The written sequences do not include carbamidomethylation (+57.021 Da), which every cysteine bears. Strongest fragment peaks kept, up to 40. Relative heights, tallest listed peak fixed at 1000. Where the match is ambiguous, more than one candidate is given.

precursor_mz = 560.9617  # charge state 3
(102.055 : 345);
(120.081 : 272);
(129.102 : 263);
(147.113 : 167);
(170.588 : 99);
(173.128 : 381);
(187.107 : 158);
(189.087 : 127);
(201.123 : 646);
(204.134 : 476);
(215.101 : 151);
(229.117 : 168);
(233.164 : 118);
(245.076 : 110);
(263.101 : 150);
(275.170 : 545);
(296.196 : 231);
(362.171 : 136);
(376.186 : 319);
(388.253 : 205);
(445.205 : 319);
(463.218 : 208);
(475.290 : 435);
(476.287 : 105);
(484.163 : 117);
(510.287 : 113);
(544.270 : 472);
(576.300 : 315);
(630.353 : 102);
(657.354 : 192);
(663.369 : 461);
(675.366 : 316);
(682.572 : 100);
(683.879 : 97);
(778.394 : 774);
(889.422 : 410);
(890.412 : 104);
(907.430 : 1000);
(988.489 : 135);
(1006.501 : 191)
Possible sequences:
1. LSLFDVVEDTSSLAGK - 99%
PTMs: none
Precursor error: +0.9 ppm
Explained intensity: 85%
Backbone bonds with an ion: 11 of 15
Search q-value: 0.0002
Source protein: RNA helicase (AXG93_3253s1250, A0A176WPP0)
Species: Marchantia polymorpha
Neutral mass: 1679.863 Da
Residues the ladder does not order: L1-S2, L3-D5, T10-S11
Peak assignments: 102.06 is imm E | 120.08 is imm F | 129.10 is y1-H2O | 147.11 is y1 | 173.13 is a2 | 187.11 is y2-NH3 | 189.09 is TS internal | 201.12 is b2 | 204.13 is y2 | 215.10 is DV internal | 229.12 is VE internal | 245.08 is ED internal | 263.10 is FD internal | 275.17 is y3 | 296.20 is b3-H2O | 362.17 is FDV internal | 376.19 is LFD internal | 388.25 is y4 | 463.22 is SLFD internal | 475.29 is y5 | 576.30 is b5 | 657.35 is b6-H2O | 663.37 is y7 | 675.37 is b6 | 778.39 is y8 | 889.42 is y9-H2O | 890.41 is y9-NH3 | 907.43 is y9 | 988.49 is y10-H2O | 1006.50 is y10

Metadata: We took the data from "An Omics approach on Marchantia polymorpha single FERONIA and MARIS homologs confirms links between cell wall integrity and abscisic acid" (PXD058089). Species sampled: Marchantia polymorpha. Sample conditions: run type: fraction series; material: thallus with rhizoids; pooled conditions: Tak-1, Tak-2, Mpfer-1, Mpmri-1; extract: strong cation exchange fractionation; fraction: SCX fraction 7. The protease used was trypsin. Acquisition: HCD on Q Exactive Plus.